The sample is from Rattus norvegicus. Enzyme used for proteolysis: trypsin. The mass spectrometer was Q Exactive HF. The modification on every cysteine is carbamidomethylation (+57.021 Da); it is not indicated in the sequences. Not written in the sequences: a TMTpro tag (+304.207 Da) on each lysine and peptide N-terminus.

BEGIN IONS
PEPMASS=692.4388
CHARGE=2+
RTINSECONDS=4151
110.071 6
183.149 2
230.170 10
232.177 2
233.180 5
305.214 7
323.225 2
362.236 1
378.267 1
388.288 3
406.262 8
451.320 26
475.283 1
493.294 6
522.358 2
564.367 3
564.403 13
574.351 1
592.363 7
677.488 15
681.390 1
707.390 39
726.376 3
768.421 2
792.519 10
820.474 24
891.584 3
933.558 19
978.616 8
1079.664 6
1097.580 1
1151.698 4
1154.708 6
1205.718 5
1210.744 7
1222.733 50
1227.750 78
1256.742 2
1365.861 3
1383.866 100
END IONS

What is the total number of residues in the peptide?
The peptide is 7 residues long.

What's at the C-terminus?
Lysine [K].

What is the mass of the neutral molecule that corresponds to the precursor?
By the relation M = (m/z − 1.00728) × 2, M is 1382.863 Da.

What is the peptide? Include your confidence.
TSVDIIK
Match probability: 99%

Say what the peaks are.
whole tag	305.21
a1	378.27
b1	406.26
y1	451.32
b2-H2O	475.28
b2	493.29
a3	564.37
y2	564.40
b3-H2O	574.35
b3	592.36
y3	677.49
b4	707.39
y4	792.52
b5	820.47
y5	891.58
b6	933.56
y6	978.62
p	1383.87
Probably co-isolated: GTFASLSELHCDK (3+, m/z 691.70): b4 681.39, y3 726.38, b5 768.42, b8 1097.58